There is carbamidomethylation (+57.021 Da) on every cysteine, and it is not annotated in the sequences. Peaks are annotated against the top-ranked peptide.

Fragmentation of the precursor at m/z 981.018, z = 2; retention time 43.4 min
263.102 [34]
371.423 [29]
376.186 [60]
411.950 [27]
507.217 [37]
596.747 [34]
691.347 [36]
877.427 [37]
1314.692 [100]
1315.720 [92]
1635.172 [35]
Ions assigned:
| m/z | ion |
|---|---|
| 877.427 | y7 |
| 1314.692 | y11 |
| 263.102 | b2 +DF |
| 376.186 | b3 +L |
Assignment: DFLASIPNLLLEKPFDE
Certainty: highly likely, 90%
Modified residues: none | Formula: C92H141N19O28 | Backbone bonds with an ion: 4 of 16 | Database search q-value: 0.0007 | Source protein: histidine kinase (HNV28_06450, A0A7Y4MQZ3) | Residues: 931-947 | Protein's organism: Myxococcus xanthus | Precursor neutral mass: 1960.021 Da | Specificity: one end was not made by the enzyme

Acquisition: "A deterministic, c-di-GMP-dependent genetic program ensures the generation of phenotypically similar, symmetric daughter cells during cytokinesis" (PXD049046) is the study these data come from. The material is from Myxococcus xanthus. Sample details: material: cells; treatment: biotin 100 µM and cephalexin 35 µg/ml; time: 4 h; medium: 1% CTT liquid medium; extract: streptavidin enrichment of biotinylated proteins, on-bead tryptic digest. enzyme=trypsin. Instrument and fragmentation method: Orbitrap Exploris 480, HCD.